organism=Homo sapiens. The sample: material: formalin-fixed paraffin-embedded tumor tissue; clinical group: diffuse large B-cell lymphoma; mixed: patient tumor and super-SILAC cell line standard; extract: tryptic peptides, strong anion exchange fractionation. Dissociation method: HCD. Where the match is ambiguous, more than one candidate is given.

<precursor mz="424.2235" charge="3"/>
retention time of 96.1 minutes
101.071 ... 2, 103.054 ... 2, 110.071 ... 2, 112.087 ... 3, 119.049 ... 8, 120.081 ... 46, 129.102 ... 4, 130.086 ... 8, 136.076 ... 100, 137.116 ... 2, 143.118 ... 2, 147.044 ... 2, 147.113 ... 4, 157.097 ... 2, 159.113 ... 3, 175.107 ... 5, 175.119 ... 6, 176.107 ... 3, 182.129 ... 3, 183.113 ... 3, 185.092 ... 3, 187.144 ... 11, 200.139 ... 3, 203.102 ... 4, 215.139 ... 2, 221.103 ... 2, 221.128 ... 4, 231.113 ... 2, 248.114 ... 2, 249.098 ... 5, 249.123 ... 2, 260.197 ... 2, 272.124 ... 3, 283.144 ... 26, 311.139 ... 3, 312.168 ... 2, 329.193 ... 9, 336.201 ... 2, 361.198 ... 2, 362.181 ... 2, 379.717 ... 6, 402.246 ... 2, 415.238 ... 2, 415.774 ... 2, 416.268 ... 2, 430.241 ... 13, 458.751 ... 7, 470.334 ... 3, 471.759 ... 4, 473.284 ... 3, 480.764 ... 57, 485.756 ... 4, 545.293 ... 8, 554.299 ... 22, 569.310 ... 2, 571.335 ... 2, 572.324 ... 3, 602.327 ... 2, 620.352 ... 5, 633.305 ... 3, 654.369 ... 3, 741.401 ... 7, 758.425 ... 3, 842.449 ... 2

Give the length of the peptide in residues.
Its length is 11 residues.

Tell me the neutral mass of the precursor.
Using (m/z − 1.00728) × 3, the mass is 1269.649 Da.

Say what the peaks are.
y1: 175.119
y3: 329.193
y5: 572.324
y6^2: 336.201
y7: 758.425
y7^2: 379.717
y8^2: 430.241
y9^2: 480.764
y10^2: 554.299
b2: 311.139
y3-17: 312.168
y6-17: 654.369
y7-17: 741.401
y8-17: 842.449
y9-18^2: 471.759
y10-18^2: 545.293
a2: 283.144
internal TT-28: 175.107
internal TT-18: 185.092
internal TT: 203.102
internal FT-28: 221.128
internal FT-18: 231.113
internal FT: 249.123
Imm-R-17: 112.087
Imm-F: 120.081
Imm-Y: 136.076

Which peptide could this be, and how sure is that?
YFTTSVSRPGR
Confidence: 0.99